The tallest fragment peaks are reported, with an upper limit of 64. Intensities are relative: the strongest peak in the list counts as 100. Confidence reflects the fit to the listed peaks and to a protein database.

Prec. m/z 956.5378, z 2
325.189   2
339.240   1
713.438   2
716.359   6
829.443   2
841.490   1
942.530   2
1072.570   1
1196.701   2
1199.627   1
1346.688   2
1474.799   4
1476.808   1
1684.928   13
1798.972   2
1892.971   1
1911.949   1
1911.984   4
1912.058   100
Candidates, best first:
1. INPIKFQEILPTDIDR [99%]
PTMs: none | Chemical formula: C87H142N22O26 | Mass error: +7.6 ppm | Share of listed intensity explained: 94% | Cleavages seen: 10 of 15 | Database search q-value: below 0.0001 | From protein: DUF4468 domain-containing protein (D1632_10420, A0A3M7LDC8) | Location: 71-86 | Neutral mass: 1911.061 Da | Residues whose order the peaks leave open: P11-R16
Fragment matches: 716.359 (y6); 829.443 (y7); 942.530 (y8); 1199.627 (y10); 1346.688 (y11); 1474.799 (y12); 1684.928 (y14); 1798.972 (y15); 325.189 (b3); 713.438 (b6); 841.490 (b7); 1196.701 (b10); 1912.058 (parent); 339.240 (PIK internal)

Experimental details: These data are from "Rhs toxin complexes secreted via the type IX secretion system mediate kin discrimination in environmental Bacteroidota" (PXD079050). The sample comes from Chryseobacterium nematophagum. Experimental condition: material: culture supernatant (secreted proteins); genotype: wild type; time: overnight culture; extract: TCA precipitation. The digest was prepared with trypsin. MS/MS acquired on timsTOF HT.